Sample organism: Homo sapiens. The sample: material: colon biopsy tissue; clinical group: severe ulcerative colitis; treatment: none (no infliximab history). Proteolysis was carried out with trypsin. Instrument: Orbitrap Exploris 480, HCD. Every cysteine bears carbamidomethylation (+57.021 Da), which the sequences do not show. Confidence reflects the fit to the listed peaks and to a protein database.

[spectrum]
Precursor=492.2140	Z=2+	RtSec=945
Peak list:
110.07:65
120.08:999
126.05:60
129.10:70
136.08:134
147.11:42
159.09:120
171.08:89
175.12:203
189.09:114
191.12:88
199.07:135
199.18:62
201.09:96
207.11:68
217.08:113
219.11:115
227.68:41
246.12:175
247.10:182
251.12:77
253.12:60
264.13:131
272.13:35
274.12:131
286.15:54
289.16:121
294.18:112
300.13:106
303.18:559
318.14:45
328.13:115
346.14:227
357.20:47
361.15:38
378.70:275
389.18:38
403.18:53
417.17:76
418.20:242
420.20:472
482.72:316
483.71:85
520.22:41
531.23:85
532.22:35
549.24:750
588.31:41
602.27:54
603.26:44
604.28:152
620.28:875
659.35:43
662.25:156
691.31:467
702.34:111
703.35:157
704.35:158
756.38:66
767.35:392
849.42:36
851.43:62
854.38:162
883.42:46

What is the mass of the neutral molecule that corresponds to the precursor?
Neutral mass: 982.413 Da; formula: (m/z − 1.00728) × 2.

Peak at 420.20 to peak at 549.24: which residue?
Between the peaks lies a gap of 129.04, matching glutamate (E), for which the residue mass is 129.04.

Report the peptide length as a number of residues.
Residues: 8.

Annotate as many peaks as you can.
y1 175.12, y2 289.16, y3 420.20, y4 549.24, y5 620.28, y6 767.35, y7 854.38, b2 217.08, y2-NH3 272.13, y3-NH3 403.18, y4-H2O 531.23, y5-H2O 602.27, b2-H2O 199.07, b3-H2O 346.14, b4-H2O 417.17, a2 189.09, prec-NH3²⁺ 483.71, int. FA-CO 191.12, int. AE 201.09, int. FA 219.11, immonium F 120.08

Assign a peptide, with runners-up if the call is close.
ESFAEMNR, 99%

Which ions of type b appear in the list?
b2.

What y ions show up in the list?
y1, y2, y3, y4, y5, y6 and y7.

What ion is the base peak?
The annotation at m/z 120.08 is immonium F, which stands for the immonium ion of phenylalanine.